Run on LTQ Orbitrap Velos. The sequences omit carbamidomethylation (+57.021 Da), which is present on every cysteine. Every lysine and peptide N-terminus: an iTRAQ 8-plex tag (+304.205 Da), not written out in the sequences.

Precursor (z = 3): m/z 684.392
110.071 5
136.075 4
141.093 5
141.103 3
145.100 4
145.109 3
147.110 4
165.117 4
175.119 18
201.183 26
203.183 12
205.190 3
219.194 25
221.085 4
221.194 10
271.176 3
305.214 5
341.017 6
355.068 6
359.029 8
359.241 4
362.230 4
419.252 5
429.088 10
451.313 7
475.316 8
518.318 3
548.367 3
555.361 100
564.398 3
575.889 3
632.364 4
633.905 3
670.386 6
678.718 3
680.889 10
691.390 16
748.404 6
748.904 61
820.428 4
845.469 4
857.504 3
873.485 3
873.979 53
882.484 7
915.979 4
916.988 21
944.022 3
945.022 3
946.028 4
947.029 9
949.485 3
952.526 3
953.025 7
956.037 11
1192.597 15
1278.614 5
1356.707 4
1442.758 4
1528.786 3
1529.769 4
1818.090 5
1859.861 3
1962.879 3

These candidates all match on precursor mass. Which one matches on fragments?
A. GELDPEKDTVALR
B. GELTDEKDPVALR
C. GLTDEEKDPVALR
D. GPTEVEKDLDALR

C, peptide GLTDEEKDPVALR.

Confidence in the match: very high, 99%
Interpreted peaks:
- y1, 175.119
- y2-NH3, 271.176
- cleaved tag, 305.214
- y3, 359.241
- b1, 362.230
- b2, 475.316
- a3, 548.367
- y5, 555.361
- y6, 670.386
- prec-NH3+++, 678.718
- y9++, 680.889
- b4, 691.390
- b8++, 748.904
- b5, 820.428
- y12++, 845.469
- b11-H2O++, 873.485
- b11-NH3++, 873.979
- b11++, 882.484
- b6, 949.485